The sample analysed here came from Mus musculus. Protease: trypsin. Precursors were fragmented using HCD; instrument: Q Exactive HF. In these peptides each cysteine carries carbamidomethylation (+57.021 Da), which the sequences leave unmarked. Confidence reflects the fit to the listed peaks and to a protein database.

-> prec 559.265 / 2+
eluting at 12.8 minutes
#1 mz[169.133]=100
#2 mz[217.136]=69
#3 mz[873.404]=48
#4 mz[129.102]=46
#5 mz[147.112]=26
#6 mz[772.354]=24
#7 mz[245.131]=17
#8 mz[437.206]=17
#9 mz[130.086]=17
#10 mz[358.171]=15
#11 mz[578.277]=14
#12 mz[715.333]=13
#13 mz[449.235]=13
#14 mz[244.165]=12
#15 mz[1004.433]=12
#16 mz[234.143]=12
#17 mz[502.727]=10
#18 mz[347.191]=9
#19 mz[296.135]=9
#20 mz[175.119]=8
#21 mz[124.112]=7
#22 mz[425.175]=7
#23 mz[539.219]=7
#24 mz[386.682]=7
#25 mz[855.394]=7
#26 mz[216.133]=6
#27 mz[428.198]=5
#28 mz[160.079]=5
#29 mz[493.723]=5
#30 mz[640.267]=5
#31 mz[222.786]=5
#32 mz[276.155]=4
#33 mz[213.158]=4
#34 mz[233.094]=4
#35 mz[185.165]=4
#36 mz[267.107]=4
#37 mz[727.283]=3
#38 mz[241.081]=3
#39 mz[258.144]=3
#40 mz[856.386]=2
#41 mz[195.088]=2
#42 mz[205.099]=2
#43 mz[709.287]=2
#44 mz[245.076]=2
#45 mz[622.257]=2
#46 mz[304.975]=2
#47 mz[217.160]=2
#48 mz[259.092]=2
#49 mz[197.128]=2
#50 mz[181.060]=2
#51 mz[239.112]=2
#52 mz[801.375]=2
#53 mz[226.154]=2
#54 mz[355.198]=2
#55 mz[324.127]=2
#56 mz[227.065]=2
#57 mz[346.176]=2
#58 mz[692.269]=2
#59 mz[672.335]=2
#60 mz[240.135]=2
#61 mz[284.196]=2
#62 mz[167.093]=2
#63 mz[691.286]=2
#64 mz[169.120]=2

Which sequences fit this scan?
{"LMTGHENTSK": "almost certain"}

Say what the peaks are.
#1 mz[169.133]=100 [n/a]
#2 mz[217.136]=69 [a2]
#3 mz[873.404]=48 [y8]
#4 mz[129.102]=46 [y1-H2O]
#5 mz[147.112]=26 [y1]
#6 mz[772.354]=24 [y7]
#7 mz[245.131]=17 [b2]
#8 mz[437.206]=17 [y8²⁺]
#9 mz[130.086]=17 [y1-NH3]
#10 mz[358.171]=15 [y6²⁺]
#11 mz[578.277]=14 [y5]
#12 mz[715.333]=13 [y6]
#13 mz[449.235]=13 [y4]
#14 mz[244.165]=12 [n/a]
#15 mz[1004.433]=12 [y9]
#16 mz[234.143]=12 [y2]
#17 mz[502.727]=10 [y9²⁺]
#18 mz[347.191]=9 [n/a]
#19 mz[296.135]=9 [internal-TGH]
#20 mz[175.119]=8 [n/a]
#21 mz[124.112]=7 [n/a]
#22 mz[425.175]=7 [internal-TGHE]
#23 mz[539.219]=7 [n/a]
#24 mz[386.682]=7 [y7²⁺]
#25 mz[855.394]=7 [y8-H2O]
#26 mz[216.133]=6 [y2-H2O]
#27 mz[428.198]=5 [y8-H2O²⁺]
#28 mz[160.079]=5 [n/a]
#29 mz[493.723]=5 [y9-H2O²⁺]
#30 mz[640.267]=5 [n/a]
#31 mz[222.786]=5 [n/a]
#32 mz[276.155]=4 [n/a]
#33 mz[213.158]=4 [n/a]
#34 mz[233.094]=4 [internal-MT]
#35 mz[185.165]=4 [n/a]
#36 mz[267.107]=4 [internal-HE]
#37 mz[727.283]=3 [n/a]
#38 mz[241.081]=3 [n/a]
#39 mz[258.144]=3 [n/a]
#40 mz[856.386]=2 [n/a]
#41 mz[195.088]=2 [internal-GH]
#42 mz[205.099]=2 [internal-MT-CO]
#43 mz[709.287]=2 [n/a]
#44 mz[245.076]=2 [n/a]
#45 mz[622.257]=2 [n/a]
#46 mz[304.975]=2 [n/a]
#47 mz[217.160]=2 [n/a]
#48 mz[259.092]=2 [n/a]
#49 mz[197.128]=2 [n/a]
#50 mz[181.060]=2 [n/a]
#51 mz[239.112]=2 [internal-HE-CO]
#52 mz[801.375]=2 [n/a]
#53 mz[226.154]=2 [n/a]
#54 mz[355.198]=2 [n/a]
#55 mz[324.127]=2 [internal-GHE]
#56 mz[227.065]=2 [n/a]
#57 mz[346.176]=2 [b3]
#58 mz[692.269]=2 [n/a]
#59 mz[672.335]=2 [n/a]
#60 mz[240.135]=2 [n/a]
#61 mz[284.196]=2 [n/a]
#62 mz[167.093]=2 [internal-GH-CO]
#63 mz[691.286]=2 [n/a]
#64 mz[169.120]=2 [n/a]

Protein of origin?
Zinc finger protein 318 (Znf318, Q99PP2), residues 1863 to 1872.